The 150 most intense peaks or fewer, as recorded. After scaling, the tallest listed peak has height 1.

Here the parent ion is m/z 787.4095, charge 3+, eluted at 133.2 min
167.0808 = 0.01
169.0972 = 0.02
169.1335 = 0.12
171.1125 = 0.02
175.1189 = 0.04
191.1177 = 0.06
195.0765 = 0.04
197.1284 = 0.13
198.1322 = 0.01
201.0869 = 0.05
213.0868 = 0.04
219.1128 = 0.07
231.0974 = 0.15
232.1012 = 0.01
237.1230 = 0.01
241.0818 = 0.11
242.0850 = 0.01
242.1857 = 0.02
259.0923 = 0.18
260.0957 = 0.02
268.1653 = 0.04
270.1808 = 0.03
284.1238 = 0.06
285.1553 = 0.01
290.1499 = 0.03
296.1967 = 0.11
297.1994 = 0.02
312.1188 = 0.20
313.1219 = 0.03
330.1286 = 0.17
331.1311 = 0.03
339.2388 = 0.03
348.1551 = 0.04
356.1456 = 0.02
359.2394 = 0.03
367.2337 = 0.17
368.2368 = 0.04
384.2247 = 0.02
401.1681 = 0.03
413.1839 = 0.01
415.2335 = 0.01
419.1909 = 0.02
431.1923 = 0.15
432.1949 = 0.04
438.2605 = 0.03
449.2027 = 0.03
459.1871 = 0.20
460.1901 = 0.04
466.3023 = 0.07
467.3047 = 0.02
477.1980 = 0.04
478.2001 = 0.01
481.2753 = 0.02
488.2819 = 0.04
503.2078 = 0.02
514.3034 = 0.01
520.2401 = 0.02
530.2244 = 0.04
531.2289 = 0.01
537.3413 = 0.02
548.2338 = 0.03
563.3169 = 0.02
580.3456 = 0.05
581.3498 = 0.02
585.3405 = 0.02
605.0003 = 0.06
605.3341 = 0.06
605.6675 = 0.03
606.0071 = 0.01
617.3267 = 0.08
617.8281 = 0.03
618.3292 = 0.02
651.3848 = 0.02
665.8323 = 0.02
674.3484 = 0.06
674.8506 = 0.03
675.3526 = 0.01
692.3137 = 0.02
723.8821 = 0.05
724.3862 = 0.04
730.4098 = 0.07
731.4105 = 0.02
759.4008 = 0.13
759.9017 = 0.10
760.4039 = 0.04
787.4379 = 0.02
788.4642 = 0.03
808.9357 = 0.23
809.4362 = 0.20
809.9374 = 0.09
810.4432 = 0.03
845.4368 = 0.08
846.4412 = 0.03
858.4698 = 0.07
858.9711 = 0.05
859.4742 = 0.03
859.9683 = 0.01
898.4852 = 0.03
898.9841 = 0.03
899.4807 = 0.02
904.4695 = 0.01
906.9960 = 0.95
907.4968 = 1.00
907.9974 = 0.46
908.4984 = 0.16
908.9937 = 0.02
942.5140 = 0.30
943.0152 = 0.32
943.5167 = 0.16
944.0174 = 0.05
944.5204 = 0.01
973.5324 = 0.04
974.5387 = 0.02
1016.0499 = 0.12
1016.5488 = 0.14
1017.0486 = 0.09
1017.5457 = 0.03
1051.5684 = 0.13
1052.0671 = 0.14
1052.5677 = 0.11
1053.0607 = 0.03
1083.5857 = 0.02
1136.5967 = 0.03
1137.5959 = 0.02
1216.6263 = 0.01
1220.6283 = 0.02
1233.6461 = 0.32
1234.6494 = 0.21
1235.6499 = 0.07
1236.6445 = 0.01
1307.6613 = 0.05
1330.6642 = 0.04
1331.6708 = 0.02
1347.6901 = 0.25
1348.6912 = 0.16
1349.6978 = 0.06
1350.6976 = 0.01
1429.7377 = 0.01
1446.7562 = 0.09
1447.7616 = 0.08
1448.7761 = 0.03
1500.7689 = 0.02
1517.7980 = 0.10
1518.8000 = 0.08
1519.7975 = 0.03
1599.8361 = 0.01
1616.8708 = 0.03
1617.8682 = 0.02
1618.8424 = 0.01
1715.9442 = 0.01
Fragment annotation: 169.0972 -> int(AP) | 169.1335 -> int(PV-CO) | 171.1125 -> int(VA) | 175.1189 -> y1 | 191.1177 -> int(AF-CO) | 197.1284 -> int(PV) | 198.1322 -> int(PV) M+1 | 201.0869 -> int(EA) | 219.1128 -> int(AF) | 231.0974 -> a2 | 232.1012 -> a2 M+1 | 241.0818 -> b2-H2O | 242.0850 -> b2-H2O M+1 | 259.0923 -> b2 | 260.0957 -> b2 M+1 | 268.1653 -> int(APV) | 270.1808 -> int(VVA) | 285.1553 -> int(AVN) | 290.1499 -> int(AFA) | 296.1967 -> int(PVV) | 297.1994 -> int(PVV) M+1 | 312.1188 -> b3-H2O | 313.1219 -> b3-H2O M+1 | 330.1286 -> b3 | 331.1311 -> b3 M+1 | 348.1551 -> int(EAF) | 359.2394 -> y3 | 367.2337 -> int(APVV) | 368.2368 -> int(APVV) M+1 | 384.2247 -> int(VAVN) | 415.2335 -> int(FAPV) | 419.1909 -> int(EAFA) | 449.2027 -> a4 | 459.1871 -> b4-H2O | 460.1901 -> b4-H2O M+1 | 466.3023 -> int(PVVAV) | 467.3047 -> int(PVVAV) M+1 | 477.1980 -> b4 | 478.2001 -> b4 M+1 | 488.2819 -> y4 | 520.2401 -> a5 | 530.2244 -> b5-H2O | 531.2289 -> b5-H2O M+1 | 548.2338 -> b5 | 580.3456 -> int(PVVAVN) | 581.3498 -> int(PVVAVN) M+1 | 617.3267 -> y5 | 618.3292 -> y5 M+1 | 665.8323 -> y11-NH3++ | 674.3484 -> y11++ | 674.8506 -> y11++ M+1 | 675.3526 -> y11++ M+2 | 723.8821 -> y12++ | 724.3862 -> y12++ M+1 | 730.4098 -> y6 | 731.4105 -> y6 M+1 | 759.4008 -> y13++ | 759.9017 -> y13++ M+1 | 760.4039 -> y13++ M+2 | 808.9357 -> y14++ | 809.4362 -> y14++ M+1 | 809.9374 -> y14++ M+2 | 810.4432 -> y14++ M+3 | 845.4368 -> y7 | 846.4412 -> y7 M+1 | 858.4698 -> y15++ | 858.9711 -> y15++ M+1 | 859.4742 -> y15++ M+2 | 859.9683 -> y15++ M+3 | 898.4852 -> y16-NH3++ | 898.9841 -> y16-NH3++ M+1 | 899.4807 -> y16-NH3++ M+2 | 906.9960 -> y16++ | 907.4968 -> y16++ M+1 | 907.9974 -> y16++ M+2 | 908.4984 -> y16++ M+3 | 942.5140 -> y17++ | 943.0152 -> y17++ M+1 | 943.5167 -> y17++ M+2 | 944.0174 -> y17++ M+3 | 973.5324 -> y8 | 974.5387 -> y8 M+1 | 1016.0499 -> y18++ | 1016.5488 -> y18++ M+1 | 1017.0486 -> y18++ M+2 | 1017.5457 -> y18++ M+3 | 1051.5684 -> y19++ | 1052.0671 -> y19++ M+1 | 1052.5677 -> y19++ M+2 | 1053.0607 -> y19++ M+3 | 1136.5967 -> y9 | 1137.5959 -> y9 M+1 | 1216.6263 -> y10-NH3 | 1233.6461 -> y10 | 1234.6494 -> y10 M+1 | 1235.6499 -> y10 M+2 | 1236.6445 -> y10 M+3 | 1330.6642 -> y11-NH3 | 1331.6708 -> y11-NH3 M+1 | 1347.6901 -> y11 | 1348.6912 -> y11 M+1 | 1349.6978 -> y11 M+2 | 1350.6976 -> y11 M+3 | 1429.7377 -> y12-NH3 | 1446.7562 -> y12 | 1447.7616 -> y12 M+1 | 1448.7761 -> y12 M+2 | 1500.7689 -> y13-NH3 | 1517.7980 -> y13 | 1518.8000 -> y13 M+1 | 1519.7975 -> y13 M+2 | 1599.8361 -> y14-NH3 | 1616.8708 -> y14 | 1617.8682 -> y14 M+1 | 1715.9442 -> y15
Shortlist:
* EEAFAPVVAVNPYKDIEEAIR (prob. 99%)
Chemical formula: C107H166N26O34 | Error: +0.3 ppm | Bonds covered: 18 of 20 | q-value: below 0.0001 | Source protein: Aldehyde dehydrogenase (aldH1, O66573) | Residues: 377-397 | Neutral mass: 2359.207 Da

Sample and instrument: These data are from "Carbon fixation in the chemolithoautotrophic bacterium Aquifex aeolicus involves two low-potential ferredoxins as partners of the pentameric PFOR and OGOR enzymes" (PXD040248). Biological source: Aquifex aeolicus. Sample conditions: strain: VF5; material: cells; medium: SME mineral medium with H2/CO2 and thiosulfate; time: late exponential phase; extract: soluble fraction. Protein cleavage by trypsin. Acquisition: HCD on Q Exactive.